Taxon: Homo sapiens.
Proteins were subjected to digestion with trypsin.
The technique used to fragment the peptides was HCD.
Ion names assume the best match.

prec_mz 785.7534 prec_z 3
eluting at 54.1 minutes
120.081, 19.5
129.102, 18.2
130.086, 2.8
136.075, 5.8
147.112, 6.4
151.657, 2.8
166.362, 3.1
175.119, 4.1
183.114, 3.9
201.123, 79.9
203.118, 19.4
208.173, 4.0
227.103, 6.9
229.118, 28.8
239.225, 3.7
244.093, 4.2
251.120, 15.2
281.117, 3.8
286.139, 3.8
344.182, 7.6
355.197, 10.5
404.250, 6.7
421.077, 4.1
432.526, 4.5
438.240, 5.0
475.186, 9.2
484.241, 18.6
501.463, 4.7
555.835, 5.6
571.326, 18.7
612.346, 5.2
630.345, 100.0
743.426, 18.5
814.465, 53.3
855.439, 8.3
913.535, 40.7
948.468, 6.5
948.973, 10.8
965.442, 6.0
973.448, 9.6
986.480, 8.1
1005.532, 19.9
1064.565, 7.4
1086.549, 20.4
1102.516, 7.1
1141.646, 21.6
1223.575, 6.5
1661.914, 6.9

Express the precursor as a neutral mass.
Subtract 1.00728 from the m/z and multiply the result by 3: 2354.238 Da.

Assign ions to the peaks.
y5 630.345, a2 201.123, y7 814.465, y8 913.535, b2 229.118, y10 1141.646, b9 1086.549, y10++ 571.326, int. PEKE 484.241, y6 743.426, y1-H2O 129.102, int. PEK 355.197, b4 475.186, int. PE 227.103, y3 404.250, y1 147.112, int. QN[+0.9840] 244.093, y1-NH3 130.086

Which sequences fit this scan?
DIMDLKQELQN[+0.9840]LVAIPEKEK
Match probability: 0.98
Could also be: none

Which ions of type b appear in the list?
b2, b4 and b9.